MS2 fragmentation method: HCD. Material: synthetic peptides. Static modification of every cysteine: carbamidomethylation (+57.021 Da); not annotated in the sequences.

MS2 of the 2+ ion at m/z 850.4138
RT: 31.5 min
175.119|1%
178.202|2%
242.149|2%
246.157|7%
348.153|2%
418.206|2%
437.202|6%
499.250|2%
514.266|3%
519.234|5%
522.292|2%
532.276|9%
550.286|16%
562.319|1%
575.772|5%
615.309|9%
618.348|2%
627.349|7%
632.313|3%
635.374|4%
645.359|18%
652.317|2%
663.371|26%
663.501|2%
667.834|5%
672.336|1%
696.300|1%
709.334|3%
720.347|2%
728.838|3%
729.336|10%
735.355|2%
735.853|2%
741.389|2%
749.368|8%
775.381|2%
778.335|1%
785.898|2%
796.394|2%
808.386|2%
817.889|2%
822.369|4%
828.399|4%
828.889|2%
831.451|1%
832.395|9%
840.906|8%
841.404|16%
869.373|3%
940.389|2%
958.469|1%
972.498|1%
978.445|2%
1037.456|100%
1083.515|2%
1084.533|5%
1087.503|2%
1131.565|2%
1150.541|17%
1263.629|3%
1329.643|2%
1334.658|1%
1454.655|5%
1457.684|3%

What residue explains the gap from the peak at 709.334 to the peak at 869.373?
Measured gap 160.039 versus residue mass 160.031: a match to cysteine (C) with carbamidomethylation.

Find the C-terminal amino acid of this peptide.
The residue is arginine (R).

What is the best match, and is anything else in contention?
1. TTYALLPACGPHGDAR [confident, 99%]

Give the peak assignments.
y1 175.12
y2 246.16
y4 418.21
y6 652.32
y7 709.33
y8 869.37
y9 940.39
y10 1037.46
y10++ 519.23
y11 1150.54
y11++ 575.77
y12 1263.63
y12++ 632.31
y13 1334.66
y13++ 667.83
y14++ 749.37
b4 437.20
b5 550.29
b6 663.37
b8 831.45
b14 1454.66
b3-H2O 348.15
b5-H2O 532.28
b6-H2O 645.36
a5 522.29
a6 635.37
precursor-H2O++ 841.40